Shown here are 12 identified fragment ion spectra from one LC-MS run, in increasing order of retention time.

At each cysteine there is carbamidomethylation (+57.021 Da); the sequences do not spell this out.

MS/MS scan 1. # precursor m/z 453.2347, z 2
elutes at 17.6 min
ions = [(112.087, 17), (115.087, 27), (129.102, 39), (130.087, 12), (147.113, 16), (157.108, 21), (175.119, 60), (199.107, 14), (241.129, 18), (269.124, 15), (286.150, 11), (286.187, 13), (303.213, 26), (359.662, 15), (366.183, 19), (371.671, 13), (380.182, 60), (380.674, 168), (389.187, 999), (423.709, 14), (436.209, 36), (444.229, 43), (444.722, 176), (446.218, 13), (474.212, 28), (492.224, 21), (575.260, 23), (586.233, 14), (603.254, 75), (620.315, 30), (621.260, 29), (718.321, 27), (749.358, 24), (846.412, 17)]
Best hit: REGMERK (99%)
Mods: none
Matched intensity: 30%
Backbone bonds with an ion: 5 of 6
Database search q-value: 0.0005
Neutral mass: 904.455 Da
Order not shown by the fragments: G3-M4
Peak assignments: 112.087 imm R-NH3; 129.102 y1-H2O+; 130.087 y1-NH3+; 147.113 y1+; 269.124 b2-NH3+; 286.150 b2+; 286.187 y2-NH3+; 303.213 y2+; 371.671 b6-NH3++; 380.182 b6++; 444.229 p-H2O++; 444.722 p-NH3++; 446.218 a4+; 474.212 b4+; 575.260 a5+; 586.233 b5-NH3+; 603.254 b5+; 620.315 y5+; 749.358 y6+

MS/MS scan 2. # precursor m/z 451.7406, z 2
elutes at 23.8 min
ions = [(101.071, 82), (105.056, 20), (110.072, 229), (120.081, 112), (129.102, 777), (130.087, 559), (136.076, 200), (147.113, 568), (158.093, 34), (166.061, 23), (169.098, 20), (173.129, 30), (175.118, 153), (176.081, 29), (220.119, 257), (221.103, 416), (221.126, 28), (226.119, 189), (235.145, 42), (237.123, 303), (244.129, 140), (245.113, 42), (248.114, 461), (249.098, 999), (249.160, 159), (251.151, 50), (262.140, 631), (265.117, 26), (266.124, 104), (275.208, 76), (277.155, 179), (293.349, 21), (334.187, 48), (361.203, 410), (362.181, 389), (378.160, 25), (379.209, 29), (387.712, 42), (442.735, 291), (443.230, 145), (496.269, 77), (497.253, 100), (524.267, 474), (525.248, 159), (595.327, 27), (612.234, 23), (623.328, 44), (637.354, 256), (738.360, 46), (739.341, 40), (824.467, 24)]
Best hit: QHLYVDK (99%)
Mods: none
Matched intensity: 78%
Backbone bonds with an ion: 6 of 6
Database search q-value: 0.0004
Neutral mass: 901.467 Da
Order not shown by the fragments: none
Peak assignments: 101.071 a1+; 110.072 imm H; 129.102 y1-H2O+; 130.087 y1-NH3+; 136.076 imm Y; 147.113 y1+; 244.129 y2-H2O+; 245.113 y2-NH3+; 248.114 b2-H2O+; 249.098 b2-NH3+; 249.160 LY-CO internal; 251.151 HL internal; 262.140 y2+; 266.124 b2+; 277.155 LY internal; 361.203 y3+; 362.181 b3-NH3+; 379.209 b3+; 387.712 y6++; 442.735 p-H2O++; 443.230 p-NH3++; 524.267 y4+; 525.248 b4-NH3+; 623.328 b5-H2O+; 637.354 y5+; 738.360 b6-H2O+; 739.341 b6-NH3+

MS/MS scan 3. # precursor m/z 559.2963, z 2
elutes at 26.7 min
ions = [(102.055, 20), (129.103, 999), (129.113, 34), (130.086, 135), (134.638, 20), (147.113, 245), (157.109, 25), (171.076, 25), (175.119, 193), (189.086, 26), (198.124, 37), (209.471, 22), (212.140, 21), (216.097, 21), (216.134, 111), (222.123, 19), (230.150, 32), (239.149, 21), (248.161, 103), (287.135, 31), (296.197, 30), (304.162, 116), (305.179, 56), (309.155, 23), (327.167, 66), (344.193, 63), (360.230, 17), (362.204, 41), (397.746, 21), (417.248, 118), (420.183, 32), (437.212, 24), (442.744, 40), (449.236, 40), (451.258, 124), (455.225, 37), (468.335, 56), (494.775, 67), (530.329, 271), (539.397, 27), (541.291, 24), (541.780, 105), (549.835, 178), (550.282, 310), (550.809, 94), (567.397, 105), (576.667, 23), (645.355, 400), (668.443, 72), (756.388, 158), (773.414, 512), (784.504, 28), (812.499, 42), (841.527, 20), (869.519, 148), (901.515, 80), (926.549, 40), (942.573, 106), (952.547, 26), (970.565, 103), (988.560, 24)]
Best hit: ESKQDLLER (99%)
Mods: none
Matched intensity: 47%
Backbone bonds with an ion: 8 of 8
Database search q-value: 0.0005
Neutral mass: 1116.578 Da
Order not shown by the fragments: none
Peak assignments: 102.055 a1+; 129.113 imm R; 157.109 y1-H2O+; 175.119 y1+; 189.086 a2+; 198.124 SK-H2O internal; 216.134 SK internal; 287.135 y2-NH3+; 304.162 y2+; 327.167 b3-H2O+; 344.193 SKQ internal; 417.248 y3+; 442.744 y7-NH3++; 451.258 y7++; 455.225 b4-H2O+; 494.775 y8++; 530.329 y4+; 550.282 p-H2O++; 645.355 y5+; 756.388 y6-NH3+; 773.414 y6+; 901.515 y7+

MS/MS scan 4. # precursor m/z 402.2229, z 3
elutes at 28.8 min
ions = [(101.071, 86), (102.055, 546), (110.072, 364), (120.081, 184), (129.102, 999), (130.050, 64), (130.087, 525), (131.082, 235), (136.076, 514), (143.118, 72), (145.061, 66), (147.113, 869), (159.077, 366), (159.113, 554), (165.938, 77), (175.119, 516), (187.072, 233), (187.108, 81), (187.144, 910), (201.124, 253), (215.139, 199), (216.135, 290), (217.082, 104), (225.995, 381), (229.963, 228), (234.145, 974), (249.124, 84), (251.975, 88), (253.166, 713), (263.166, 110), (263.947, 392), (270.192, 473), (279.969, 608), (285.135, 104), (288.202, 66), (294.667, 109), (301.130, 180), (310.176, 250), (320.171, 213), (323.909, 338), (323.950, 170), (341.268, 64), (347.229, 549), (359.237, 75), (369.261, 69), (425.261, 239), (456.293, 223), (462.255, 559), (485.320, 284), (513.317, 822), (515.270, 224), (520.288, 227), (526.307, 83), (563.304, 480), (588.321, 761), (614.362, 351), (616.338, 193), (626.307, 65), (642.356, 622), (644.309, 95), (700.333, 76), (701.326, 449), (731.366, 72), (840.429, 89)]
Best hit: LRVSGETDLSK (99%)
Mods: none
Matched intensity: 47%
Backbone bonds with an ion: 9 of 10
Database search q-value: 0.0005
Neutral mass: 1203.647 Da
Order not shown by the fragments: L1-R2
Peak assignments: 102.055 imm E; 129.102 y1-H2O+; 130.087 y1-NH3+; 147.113 y1+; 216.135 y2-H2O+; 234.145 y2+; 253.166 b2-NH3+; 270.192 b2+; 341.268 a3+; 347.229 y3+; 369.261 b3+; 456.293 b4+; 462.255 y4+; 485.320 a5+; 513.317 b5+; 563.304 y5+; 614.362 a6+; 642.356 b6+; 840.429 b8-H2O+

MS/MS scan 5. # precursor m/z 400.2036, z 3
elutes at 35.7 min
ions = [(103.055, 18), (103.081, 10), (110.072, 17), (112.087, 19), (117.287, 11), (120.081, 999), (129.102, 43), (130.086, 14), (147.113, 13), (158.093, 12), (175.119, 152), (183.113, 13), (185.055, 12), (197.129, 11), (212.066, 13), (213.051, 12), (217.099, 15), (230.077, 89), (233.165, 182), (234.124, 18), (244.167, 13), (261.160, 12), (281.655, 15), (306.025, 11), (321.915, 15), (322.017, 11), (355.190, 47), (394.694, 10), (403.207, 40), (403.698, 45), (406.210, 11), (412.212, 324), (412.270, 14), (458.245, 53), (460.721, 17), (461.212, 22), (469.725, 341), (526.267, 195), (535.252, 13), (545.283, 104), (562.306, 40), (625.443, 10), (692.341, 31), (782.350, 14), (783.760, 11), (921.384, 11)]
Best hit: FLDNFSSGRR (99%)
Mods: none
Matched intensity: 88%
Backbone bonds with an ion: 6 of 9
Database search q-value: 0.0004
Neutral mass: 1197.589 Da
Order not shown by the fragments: S6-R9
Peak assignments: 112.087 imm R-NH3; 120.081 imm F; 158.093 y1-NH3+; 175.119 y1+; 230.077 DN internal; 233.165 a2+; 261.160 b2+; 281.655 y5++; 355.190 y6++; 403.207 y7-H2O++; 403.698 y7-NH3++; 412.212 y7++; 458.245 y4-NH3+; 460.721 y8-H2O++; 461.212 y8-NH3++; 469.725 y8++; 526.267 y9++; 545.283 y5-NH3+; 562.306 y5+; 692.341 y6-NH3+

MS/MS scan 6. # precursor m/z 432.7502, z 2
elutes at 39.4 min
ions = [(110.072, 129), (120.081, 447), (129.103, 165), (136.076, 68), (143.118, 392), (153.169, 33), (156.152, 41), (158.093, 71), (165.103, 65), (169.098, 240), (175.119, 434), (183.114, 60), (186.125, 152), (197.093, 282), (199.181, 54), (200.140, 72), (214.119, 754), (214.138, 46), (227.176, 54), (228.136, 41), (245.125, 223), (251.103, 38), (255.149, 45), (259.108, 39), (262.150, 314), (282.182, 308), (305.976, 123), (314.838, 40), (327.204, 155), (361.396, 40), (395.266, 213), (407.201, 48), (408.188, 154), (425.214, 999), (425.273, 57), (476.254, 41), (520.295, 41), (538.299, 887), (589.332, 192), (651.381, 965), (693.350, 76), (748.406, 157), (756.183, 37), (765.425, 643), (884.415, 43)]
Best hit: VNLLYSR (99%)
Mods: none
Matched intensity: 69%
Backbone bonds with an ion: 6 of 6
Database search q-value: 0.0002
Neutral mass: 863.486 Da
Order not shown by the fragments: none
Peak assignments: 136.076 imm Y; 158.093 y1-NH3+; 175.119 y1+; 186.125 a2+; 197.093 b2-NH3+; 199.181 LL-CO internal; 200.140 NL-CO internal; 214.119 b2+; 227.176 LL internal; 228.136 NL internal; 245.125 y2-NH3+; 251.103 YS internal; 262.150 y2+; 327.204 b3+; 407.201 y3-H2O+; 408.188 y3-NH3+; 425.214 y3+; 538.299 y4+; 651.381 y5+; 748.406 y6-NH3+; 765.425 y6+

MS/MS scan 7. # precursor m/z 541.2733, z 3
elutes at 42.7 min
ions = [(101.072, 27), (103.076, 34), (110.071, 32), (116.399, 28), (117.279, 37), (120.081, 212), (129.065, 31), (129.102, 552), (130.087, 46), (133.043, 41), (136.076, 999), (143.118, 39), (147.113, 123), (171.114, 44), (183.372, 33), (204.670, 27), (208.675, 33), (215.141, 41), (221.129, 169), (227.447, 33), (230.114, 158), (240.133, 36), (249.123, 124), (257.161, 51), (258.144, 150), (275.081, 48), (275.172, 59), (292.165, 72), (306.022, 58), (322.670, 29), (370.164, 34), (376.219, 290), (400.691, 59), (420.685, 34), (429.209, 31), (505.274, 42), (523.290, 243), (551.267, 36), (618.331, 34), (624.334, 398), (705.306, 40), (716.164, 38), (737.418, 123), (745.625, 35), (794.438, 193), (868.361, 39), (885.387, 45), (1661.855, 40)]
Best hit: YKVCNYGLTFTQK (99%)
Mods: only the fixed ones
Matched intensity: 85%
Backbone bonds with an ion: 9 of 12
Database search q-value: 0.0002
Neutral mass: 1620.798 Da
Order not shown by the fragments: Y1-K2, V3-C4, N5-Y6
Peak assignments: 101.072 imm Q; 120.081 imm F; 129.102 y1-H2O+; 130.087 y1-NH3+; 133.043 imm C(cam); 136.076 imm Y; 143.118 GL-CO internal; 147.113 y1+; 171.114 GL internal; 215.141 LT internal; 221.129 TF-CO internal; 230.114 TQ internal; 249.123 TF internal; 257.161 y2-H2O+; 258.144 y2-NH3+; 275.081 CN internal; 275.172 y2+; 292.165 b2+; 376.219 y3+; 505.274 y4-H2O+; 523.290 y4+; 551.267 b4+; 624.334 y5+; 737.418 y6+; 794.438 y7+; 868.361 b7-NH3+; 885.387 b7+

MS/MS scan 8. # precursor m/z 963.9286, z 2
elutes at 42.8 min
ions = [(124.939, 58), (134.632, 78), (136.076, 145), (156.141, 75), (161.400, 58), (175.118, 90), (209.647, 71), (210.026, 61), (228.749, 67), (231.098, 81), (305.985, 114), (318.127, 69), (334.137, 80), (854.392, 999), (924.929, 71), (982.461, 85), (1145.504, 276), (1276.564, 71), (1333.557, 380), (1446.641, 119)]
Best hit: YSTELGMYQPHCGLDR (90%)
Mods: only the fixed ones
Matched intensity: 79%
Backbone bonds with an ion: 7 of 15
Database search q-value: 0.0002
Neutral mass: 1925.843 Da
Order not shown by the fragments: Y1-E4, P10-D15
Peak assignments: 136.076 imm Y; 175.118 y1+; 231.098 TE internal; 318.127 STE internal; 334.137 b3-H2O+; 854.392 y7+; 982.461 y8+; 1145.504 y9+; 1276.564 y10+; 1333.557 y11+; 1446.641 y12+

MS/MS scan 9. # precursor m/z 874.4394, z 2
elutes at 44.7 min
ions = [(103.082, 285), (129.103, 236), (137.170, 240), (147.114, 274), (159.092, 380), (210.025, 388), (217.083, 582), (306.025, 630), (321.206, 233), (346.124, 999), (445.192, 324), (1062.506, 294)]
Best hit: SEEVLKNCEIVNWK (90%)
Mods: only the fixed ones
Matched intensity: 63%
Backbone bonds with an ion: 5 of 13
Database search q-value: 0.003
Neutral mass: 1746.864 Da
Order not shown by the fragments: S1-E2, L5-K6, N7-W13
Peak assignments: 129.103 y1-H2O+; 147.114 y1+; 159.092 imm W; 217.083 b2+; 346.124 b3+; 445.192 b4+; 1062.506 y8+

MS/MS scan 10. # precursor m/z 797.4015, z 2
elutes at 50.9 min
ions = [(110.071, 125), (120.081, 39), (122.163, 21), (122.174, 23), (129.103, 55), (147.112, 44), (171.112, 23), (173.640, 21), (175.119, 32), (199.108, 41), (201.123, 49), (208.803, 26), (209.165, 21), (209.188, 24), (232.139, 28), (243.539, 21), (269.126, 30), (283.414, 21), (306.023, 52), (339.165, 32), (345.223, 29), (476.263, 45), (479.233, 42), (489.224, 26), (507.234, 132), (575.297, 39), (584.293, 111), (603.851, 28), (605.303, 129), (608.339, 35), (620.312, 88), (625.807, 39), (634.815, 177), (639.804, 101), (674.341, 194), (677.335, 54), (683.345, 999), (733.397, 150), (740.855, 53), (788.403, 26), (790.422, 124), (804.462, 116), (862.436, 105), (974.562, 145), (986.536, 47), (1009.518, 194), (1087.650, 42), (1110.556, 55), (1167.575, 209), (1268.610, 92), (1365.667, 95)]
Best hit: LDPTGTFEKEMIGR (99%)
Mods: none
Matched intensity: 65%
Backbone bonds with an ion: 13 of 13
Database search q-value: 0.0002
Neutral mass: 1592.788 Da
Order not shown by the fragments: none
Peak assignments: 120.081 imm F; 171.112 IG internal; 175.119 y1+; 199.108 PT internal; 201.123 a2+; 232.139 y2+; 345.223 y3+; 476.263 y4+; 584.293 y10++; 605.303 y5+; 625.807 y11-H2O++; 634.815 y11++; 674.341 y12-H2O++; 683.345 y12++; 733.397 y6+; 740.855 y13++; 862.436 y7+; 1009.518 y8+; 1110.556 y9+; 1167.575 y10+; 1268.610 y11+; 1365.667 y12+

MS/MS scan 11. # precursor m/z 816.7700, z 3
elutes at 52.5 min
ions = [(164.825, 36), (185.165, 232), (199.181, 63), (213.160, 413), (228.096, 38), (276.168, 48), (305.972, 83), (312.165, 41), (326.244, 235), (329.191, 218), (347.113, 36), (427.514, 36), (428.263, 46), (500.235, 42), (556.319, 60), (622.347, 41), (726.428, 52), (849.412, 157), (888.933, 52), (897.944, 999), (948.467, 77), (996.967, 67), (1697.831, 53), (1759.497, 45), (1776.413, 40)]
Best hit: LVLINTPPGDQEKGEMGLGAVPGR (90%)
Mods: none
Matched intensity: 84%
Backbone bonds with an ion: 9 of 23
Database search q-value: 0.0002
Neutral mass: 2447.288 Da
Order not shown by the fragments: L1-V2, I4-N5, P8-M16, G17-L18, G19-A20, P22-R24
Peak assignments: 185.165 a2+; 213.160 b2+; 312.165 y3-NH3+; 326.244 b3+; 329.191 y3+; 428.263 y4+; 556.319 y6+; 726.428 y8+; 849.412 y17++; 888.933 y18-H2O++; 897.944 y18++; 948.467 y19++; 996.967 y20-NH3++; 1697.831 y17+

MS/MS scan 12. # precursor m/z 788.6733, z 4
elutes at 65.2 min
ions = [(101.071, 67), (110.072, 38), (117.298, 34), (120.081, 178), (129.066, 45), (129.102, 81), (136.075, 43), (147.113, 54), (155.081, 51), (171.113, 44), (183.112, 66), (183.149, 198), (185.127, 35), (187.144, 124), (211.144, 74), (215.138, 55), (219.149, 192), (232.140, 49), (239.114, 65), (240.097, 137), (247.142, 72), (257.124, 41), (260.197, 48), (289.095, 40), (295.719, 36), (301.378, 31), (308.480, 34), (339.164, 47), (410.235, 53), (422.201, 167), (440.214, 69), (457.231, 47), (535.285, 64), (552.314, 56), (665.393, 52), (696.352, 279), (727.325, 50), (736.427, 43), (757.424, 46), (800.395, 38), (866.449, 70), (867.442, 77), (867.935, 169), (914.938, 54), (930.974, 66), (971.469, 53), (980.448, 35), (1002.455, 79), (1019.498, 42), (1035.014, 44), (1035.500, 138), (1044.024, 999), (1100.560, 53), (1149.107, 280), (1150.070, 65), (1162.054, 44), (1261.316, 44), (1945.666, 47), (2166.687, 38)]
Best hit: QQVTILATPLPEESMKQELQNLRDEIK (90%)
Mods: none
Matched intensity: 60%
Backbone bonds with an ion: 9 of 26
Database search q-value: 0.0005
Neutral mass: 3150.664 Da
Order not shown by the fragments: V3-T8, P11-E12, S14-M15, K16-E25
Peak assignments: 101.071 a1+; 129.102 y1-H2O+; 147.113 y1+; 183.149 PL-CO internal; 185.127 LA internal; 187.144 TI-CO internal; 211.144 PL internal; 215.138 TI internal; 239.114 b2-H2O+; 240.097 b2-NH3+; 257.124 b2+; 260.197 y2+; 339.164 b3-NH3+; 440.214 b4-NH3+; 552.314 b5-H2O+; 665.393 b6-H2O+; 696.352 y17+++; 736.427 b7-H2O+; 757.424 y12++; 866.449 y14++; 930.974 y15++; 1035.014 y17-H2O++; 1035.500 y17-NH3++; 1044.024 y17++; 1100.560 y18++; 1149.107 y19++

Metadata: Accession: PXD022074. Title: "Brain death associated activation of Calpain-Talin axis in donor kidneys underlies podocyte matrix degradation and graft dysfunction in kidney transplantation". The sample was sourced from Homo sapiens. Recorded for this sample: run type: fraction series; material: kidney cortex biopsy, pooled; fraction: gel slice 17. Proteolysis: trypsin. The spectra were recorded on Q Exactive HF.